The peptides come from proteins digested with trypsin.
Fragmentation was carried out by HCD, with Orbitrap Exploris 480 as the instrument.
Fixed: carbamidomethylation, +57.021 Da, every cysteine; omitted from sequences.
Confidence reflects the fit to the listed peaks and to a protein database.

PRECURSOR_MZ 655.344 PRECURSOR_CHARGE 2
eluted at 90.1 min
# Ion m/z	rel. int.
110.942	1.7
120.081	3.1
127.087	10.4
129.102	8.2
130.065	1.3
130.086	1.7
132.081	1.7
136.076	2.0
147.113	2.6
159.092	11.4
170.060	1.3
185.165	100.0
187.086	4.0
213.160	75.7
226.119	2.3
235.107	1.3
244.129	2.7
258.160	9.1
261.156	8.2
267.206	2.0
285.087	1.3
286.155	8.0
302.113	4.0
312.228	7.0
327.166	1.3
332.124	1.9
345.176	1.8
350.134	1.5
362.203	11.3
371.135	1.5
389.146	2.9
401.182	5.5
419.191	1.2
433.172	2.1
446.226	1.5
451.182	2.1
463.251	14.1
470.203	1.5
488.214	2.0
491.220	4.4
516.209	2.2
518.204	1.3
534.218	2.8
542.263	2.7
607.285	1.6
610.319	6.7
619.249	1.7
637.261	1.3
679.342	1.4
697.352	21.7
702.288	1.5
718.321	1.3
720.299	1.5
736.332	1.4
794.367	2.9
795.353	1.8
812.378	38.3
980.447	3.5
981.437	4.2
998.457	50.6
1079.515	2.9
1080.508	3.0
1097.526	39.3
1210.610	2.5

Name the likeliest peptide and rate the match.
VIVWDSFTTNK
Match confidence: firm, 99%

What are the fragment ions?
120.081 imm(F), 129.102 y1-H2O, 130.086 y1-NH3, 147.113 y1, 159.092 imm(W), 185.165 a2, 213.160 b2, 235.107 int(SF), 244.129 y2-NH3, 258.160 int(VW-CO), 261.156 y2, 286.155 int(VW), 302.113 int(WD), 312.228 b3, 332.124 int(DSF-H2O), 345.176 y3-NH3, 350.134 int(DSF), 362.203 y3, 371.135 int(WDS-H2O), 389.146 int(WDS), 401.182 int(VWD), 446.226 y4-NH3, 451.182 int(DSFT), 463.251 y4, 488.214 int(VWDS), 491.220 y8-NH3++, 610.319 y5, 679.342 y6-H2O, 697.352 y6, 794.367 y7-H2O, 795.353 y7-NH3, 812.378 y7, 980.447 y8-H2O, 981.437 y8-NH3, 998.457 y8, 1079.515 y9-H2O, 1080.508 y9-NH3, 1097.526 y9, 1210.610 y10

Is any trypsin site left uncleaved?
No site was missed.

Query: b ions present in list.
b2 and b3.

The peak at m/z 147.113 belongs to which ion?
That's y1 at m/z 147.113, in other words the last residue (K), charge 1+.